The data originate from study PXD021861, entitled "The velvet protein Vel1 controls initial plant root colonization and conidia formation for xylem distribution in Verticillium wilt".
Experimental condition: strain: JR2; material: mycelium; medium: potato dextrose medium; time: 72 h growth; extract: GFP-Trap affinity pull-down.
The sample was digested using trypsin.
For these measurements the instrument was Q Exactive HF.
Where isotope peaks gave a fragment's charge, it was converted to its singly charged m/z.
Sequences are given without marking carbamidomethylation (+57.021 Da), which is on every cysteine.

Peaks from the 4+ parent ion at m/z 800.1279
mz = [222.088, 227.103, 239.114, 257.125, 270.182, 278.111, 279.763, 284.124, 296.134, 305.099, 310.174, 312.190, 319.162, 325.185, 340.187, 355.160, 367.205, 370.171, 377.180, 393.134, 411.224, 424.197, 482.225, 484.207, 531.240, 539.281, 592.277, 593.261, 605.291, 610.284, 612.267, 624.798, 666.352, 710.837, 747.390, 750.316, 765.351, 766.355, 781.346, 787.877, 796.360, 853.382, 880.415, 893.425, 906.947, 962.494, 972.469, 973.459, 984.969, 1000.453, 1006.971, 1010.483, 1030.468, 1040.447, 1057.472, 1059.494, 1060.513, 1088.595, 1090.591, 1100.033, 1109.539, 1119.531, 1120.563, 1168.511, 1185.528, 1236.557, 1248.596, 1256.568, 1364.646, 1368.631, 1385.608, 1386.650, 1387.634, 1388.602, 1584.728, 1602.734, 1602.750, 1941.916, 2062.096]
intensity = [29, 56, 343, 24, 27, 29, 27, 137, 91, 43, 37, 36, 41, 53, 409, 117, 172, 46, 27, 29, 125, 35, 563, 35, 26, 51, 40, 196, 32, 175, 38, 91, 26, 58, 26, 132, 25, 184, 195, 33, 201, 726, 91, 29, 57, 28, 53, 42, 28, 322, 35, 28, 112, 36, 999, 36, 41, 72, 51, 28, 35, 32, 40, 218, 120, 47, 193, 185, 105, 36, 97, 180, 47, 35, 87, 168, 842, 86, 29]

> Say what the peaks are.
310.174 (y2 +YK); 482.225 (y4 +N(deam)G); 610.284 (y5 +Q); 796.360 (y6 +W); 853.382 (y7 +G); 1000.453 (y8 +F); 1057.472 (y9 +G); 1185.528 (y10 +Q); 593.261 (y10^2); 1256.568 (y11 +A); 1385.608 (y12 +E); 1387.634 (y26^2); 239.114 (b2 +TH); 296.134 (b3 +G); 424.197 (b5 +AG); 750.316 (b8 +PND); 1248.596 (b13); 624.798 (b13^2); 766.355 (b16^2 +PEG); 1602.750 (b17 +A); 906.947 (b19^2 +PL); 1941.916 (b20 +E); 1006.971 (b21^2 +A); 1040.447 (y9-NH3); 1168.511 (y10-NH3); 1584.728 (b17-H2O); 227.103 (int. EP); 257.125 (int. AQG); 284.124 (int. PEG); 340.187 (int. PLE); 355.160 (int. GAEP); 411.224 (int. APLE); 539.281 (int. PLEAQ)

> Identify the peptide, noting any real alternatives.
{"THGAGPNDKIGAEPEGAPLEAQGFGWQN(deam)GYK": "98%"}

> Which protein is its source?
Catalase-peroxidase (katG, A0A2J8CR15), residues 287 to 317.

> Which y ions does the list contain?
y2, y4, y5, y6, y7, y8, y9, y10, y11, y12 and y26.

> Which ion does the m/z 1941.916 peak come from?
That peak, m/z 1941.916, is b20: the first 20 residues (THGAGPNDKIGAEPEGAPLE), charge 1+.

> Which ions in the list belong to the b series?
b2, b3, b5, b8, b13, b16, b17, b19, b20 and b21.